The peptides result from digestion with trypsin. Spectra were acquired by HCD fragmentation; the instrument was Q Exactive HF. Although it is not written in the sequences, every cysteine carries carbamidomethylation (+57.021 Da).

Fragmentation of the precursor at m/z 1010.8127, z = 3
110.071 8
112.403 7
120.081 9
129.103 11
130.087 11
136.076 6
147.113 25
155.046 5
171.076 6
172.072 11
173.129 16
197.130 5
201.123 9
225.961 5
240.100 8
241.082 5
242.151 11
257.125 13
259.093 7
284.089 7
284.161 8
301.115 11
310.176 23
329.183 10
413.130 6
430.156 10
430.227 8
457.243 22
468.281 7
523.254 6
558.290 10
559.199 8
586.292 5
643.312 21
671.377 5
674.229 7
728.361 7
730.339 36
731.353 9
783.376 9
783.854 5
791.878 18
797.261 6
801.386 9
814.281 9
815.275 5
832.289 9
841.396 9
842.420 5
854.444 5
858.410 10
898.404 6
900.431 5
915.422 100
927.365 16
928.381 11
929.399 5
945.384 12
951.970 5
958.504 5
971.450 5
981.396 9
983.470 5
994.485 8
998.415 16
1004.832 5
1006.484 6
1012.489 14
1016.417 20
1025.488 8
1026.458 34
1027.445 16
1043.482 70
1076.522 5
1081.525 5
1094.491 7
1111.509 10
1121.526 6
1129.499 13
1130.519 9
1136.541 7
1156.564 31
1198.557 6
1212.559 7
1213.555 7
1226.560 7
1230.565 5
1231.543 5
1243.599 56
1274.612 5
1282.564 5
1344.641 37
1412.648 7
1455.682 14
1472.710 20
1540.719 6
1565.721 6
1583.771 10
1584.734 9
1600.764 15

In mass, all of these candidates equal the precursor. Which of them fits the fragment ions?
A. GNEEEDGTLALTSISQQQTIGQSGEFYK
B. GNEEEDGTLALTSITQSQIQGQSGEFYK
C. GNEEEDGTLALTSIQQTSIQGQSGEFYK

GNEEEDGTLALTSIQQTSIQGQSGEFYK, candidate C. The number of matched b and y ions is 19 for A, 21 for B and 24 for C.

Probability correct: 99%
Fragment ions:
- F immonium, 120.081
- y(1)-H2O, 129.103
- y(1)-NH3, 130.087
- Y immonium, 136.076
- y(1), 147.113
- b(2)-NH3, 155.046
- b(2), 172.072
- int SI-CO, 173.129
- int SI, 201.123
- int EE-H2O, 241.082
- int IQ, 242.151
- int QQ, 257.125
- int EE, 259.093
- b(3)-NH3, 284.089
- b(3), 301.115
- y(2), 310.176
- int SIQ, 329.183
- b(4)-NH3, 413.130
- b(4), 430.156
- int TSIQ, 430.227
- y(3), 457.243
- b(5), 559.199
- y(4), 586.292
- y(5), 643.312
- b(6), 674.229
- y(6), 730.339
- y(14)-H2O^2+, 791.878
- b(8)-H2O, 814.281
- b(8)-NH3, 815.275
- b(8), 832.289
- y(7), 858.410
- y(8)-NH3, 898.404
- y(8), 915.422
- b(9)-H2O, 927.365
- b(9), 945.384
- b(10)-H2O, 998.415
- b(10), 1016.417
- y(9)-NH3, 1026.458
- y(9), 1043.482
- b(11)-H2O, 1111.509
- b(11), 1129.499
- y(10), 1156.564
- b(12)-H2O, 1212.559
- b(12)-H2O M+1, 1213.555
- y(11)-NH3, 1226.560
- b(12), 1230.565
- y(11), 1243.599
- y(12), 1344.641
- b(14)-H2O, 1412.648
- y(13)-NH3, 1455.682
- y(13), 1472.710
- b(15)-H2O, 1540.719
- y(14), 1600.764